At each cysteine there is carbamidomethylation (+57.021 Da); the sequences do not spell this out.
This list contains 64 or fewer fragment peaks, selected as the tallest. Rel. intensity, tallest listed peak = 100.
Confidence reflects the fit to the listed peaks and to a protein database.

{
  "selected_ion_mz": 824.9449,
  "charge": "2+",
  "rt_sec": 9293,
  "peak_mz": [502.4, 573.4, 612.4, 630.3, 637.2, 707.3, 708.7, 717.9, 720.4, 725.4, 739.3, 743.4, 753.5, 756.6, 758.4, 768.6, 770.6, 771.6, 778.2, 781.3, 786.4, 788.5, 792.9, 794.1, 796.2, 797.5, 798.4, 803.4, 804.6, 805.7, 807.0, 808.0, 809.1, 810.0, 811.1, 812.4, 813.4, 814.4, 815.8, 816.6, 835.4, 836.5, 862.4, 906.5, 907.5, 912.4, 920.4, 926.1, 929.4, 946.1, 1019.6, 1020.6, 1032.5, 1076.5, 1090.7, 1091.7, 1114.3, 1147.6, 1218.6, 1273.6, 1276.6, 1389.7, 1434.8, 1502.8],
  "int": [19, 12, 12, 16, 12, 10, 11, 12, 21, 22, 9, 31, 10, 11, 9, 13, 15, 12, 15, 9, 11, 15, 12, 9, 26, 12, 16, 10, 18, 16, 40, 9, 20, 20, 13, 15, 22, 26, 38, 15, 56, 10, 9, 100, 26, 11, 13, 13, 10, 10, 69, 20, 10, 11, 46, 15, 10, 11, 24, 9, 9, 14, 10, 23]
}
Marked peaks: 502.4: y4 | 573.4: y5 | 720.4: y6 | 835.4: y7 | 906.5: y8 | 1019.6: y9 | 1090.7: y10 | 1218.6: y11 | 1434.8: y13 | 717.9: y13++ | 768.6: y14++ | 630.3: b6 | 743.4: b7 | 814.4: b8 | 929.4: b9 | 1076.5: b10 | 1147.6: b11 | 1276.6: b12 | 1389.7: b13 | 1502.8: b14 | 612.4: b6-H2O | 725.4: b7-H2O | 797.5: b8-NH3 | 912.4: b9-NH3 | 786.4: a8 | 815.8: precursor-H2O++ | 836.5: y7 isotope | 907.5: y8 isotope | 1020.6: y9 isotope | 1091.7: y10 isotope
First choice: LTSEQALADFAELIK
Confidence: secure
Close rivals: none close
PTMs: none | Chemical formula: C74H121N17O25 | Monoisotopic mass: 1647.8720 Da | Intensity explained: 60% | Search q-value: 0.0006 | Source protein: Lysosomal Pro-X carboxypeptidase (PRCP, P42785) | Species: Homo sapiens | Neutral mass: 1647.875 Da | Specificity: one end was not made by the enzyme | Residues whose order the peaks leave open: S3-E4

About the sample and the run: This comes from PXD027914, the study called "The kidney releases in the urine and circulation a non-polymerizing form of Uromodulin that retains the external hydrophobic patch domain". Source organism: Homo sapiens. Experimental condition: method: Orbitrap Fusion Lumos, trypsin digest, CID. Protease: trypsin. MS/MS fragmentation: CID. Fragment masses are of low resolution, good to about 0.5 m/z.